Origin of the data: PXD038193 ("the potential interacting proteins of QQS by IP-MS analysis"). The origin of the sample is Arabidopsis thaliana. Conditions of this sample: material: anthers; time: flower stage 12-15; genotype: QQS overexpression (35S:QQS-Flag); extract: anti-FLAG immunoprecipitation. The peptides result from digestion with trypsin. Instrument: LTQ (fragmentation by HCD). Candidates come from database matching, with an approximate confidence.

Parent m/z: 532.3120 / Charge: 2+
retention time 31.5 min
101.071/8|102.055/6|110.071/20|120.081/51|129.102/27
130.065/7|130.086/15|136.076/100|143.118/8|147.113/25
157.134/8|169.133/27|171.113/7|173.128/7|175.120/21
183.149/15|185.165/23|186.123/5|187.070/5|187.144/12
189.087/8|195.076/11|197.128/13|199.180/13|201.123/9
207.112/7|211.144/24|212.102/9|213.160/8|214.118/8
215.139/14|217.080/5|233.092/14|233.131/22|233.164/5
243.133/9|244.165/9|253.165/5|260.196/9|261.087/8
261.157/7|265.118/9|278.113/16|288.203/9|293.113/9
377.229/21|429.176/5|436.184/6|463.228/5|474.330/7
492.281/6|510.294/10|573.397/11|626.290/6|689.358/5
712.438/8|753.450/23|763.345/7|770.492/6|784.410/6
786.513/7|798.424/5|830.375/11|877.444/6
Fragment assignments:
y1 147.11
y2 260.20
y4 474.33
y5 573.40
y7 786.51
b2 278.11
y1-H2O 129.10
y1-NH3 130.09
b2-NH3 261.09
Y immonium 136.08
Peptide matches:
#1 YNNVVTILK (99%)
Mods: none
Molecular formula: C49H82N12O14
Precursor mass error: +2.0 ppm
Backbone bonds with an ion: 5 of 8
Observed mass: 1062.609 Da
Residues whose order the peaks leave open: Y1-N2, N3-V4, T6-I7